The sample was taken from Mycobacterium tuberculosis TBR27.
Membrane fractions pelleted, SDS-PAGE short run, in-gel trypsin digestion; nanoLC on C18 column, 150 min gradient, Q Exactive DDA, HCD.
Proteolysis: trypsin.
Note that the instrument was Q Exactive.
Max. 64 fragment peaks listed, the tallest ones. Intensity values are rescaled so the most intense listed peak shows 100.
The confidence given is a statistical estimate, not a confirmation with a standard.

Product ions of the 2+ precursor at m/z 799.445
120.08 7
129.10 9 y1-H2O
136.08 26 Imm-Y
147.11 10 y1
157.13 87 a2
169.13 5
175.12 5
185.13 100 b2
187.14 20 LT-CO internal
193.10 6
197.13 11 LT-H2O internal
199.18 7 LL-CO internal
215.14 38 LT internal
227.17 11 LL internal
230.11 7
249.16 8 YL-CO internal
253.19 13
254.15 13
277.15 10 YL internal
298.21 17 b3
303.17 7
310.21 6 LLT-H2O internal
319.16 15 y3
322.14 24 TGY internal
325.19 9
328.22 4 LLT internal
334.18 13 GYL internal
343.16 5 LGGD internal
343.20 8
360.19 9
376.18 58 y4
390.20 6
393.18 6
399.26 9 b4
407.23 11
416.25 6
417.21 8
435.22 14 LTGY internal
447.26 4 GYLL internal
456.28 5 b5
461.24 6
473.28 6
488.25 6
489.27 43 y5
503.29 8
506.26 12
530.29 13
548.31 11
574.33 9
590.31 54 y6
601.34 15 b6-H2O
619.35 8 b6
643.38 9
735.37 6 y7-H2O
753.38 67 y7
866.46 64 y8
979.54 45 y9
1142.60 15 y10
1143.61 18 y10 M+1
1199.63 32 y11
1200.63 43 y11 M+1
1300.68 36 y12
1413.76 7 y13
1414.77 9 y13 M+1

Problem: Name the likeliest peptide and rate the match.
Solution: ALLTGYLLYTLGGDK (99%)

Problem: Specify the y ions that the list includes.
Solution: y1, y3, y4, y5, y6, y7, y8, y9, y10, y11, y12 and y13.

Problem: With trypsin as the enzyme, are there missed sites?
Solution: No.

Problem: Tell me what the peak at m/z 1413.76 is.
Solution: The peak at m/z 1413.76 is y13: the last 13 residues (LTGYLLYTLGGDK), charge 1+.